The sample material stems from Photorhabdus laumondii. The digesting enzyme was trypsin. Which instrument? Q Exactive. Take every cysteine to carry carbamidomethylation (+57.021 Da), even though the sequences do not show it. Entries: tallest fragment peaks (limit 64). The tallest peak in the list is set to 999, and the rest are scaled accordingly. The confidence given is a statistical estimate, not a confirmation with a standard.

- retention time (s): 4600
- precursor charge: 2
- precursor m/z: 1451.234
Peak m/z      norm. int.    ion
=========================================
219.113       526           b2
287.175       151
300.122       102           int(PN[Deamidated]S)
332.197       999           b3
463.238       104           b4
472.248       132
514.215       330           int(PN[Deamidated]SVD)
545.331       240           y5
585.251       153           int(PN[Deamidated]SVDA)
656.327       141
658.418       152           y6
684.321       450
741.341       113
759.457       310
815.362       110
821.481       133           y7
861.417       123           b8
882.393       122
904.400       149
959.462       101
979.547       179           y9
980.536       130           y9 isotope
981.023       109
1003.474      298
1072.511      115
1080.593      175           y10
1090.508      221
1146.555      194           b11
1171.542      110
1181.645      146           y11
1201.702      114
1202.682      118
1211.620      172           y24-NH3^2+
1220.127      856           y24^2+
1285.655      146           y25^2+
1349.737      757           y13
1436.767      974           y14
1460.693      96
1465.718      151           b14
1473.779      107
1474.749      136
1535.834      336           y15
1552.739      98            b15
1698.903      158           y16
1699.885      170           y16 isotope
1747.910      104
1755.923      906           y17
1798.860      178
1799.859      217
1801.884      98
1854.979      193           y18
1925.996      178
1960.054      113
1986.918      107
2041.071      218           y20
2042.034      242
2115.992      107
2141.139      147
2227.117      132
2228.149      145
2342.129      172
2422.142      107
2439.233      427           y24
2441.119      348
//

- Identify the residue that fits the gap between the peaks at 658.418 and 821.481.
  That is a gap of 163.063, so it matches tyrosine (Y) (residue mass 163.063).

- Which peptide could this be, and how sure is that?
  FAIMPN[Deamidated]SVDAVGYVSPATTGTYIGDLLK (prob. 85%); or none of these (prob. 15%)

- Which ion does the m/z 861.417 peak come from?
  The peak at m/z 861.417 is b8: the first 8 residues (FAIMPNSV), charge 1+.

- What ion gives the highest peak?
  At m/z 332.197 the ion is b3, which denotes the first 3 residues (FAI), charge 1+.

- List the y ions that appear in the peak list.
  y5, y6, y7, y9, y10, y11, y13, y14, y15, y16, y17, y18, y20, y24 and y25.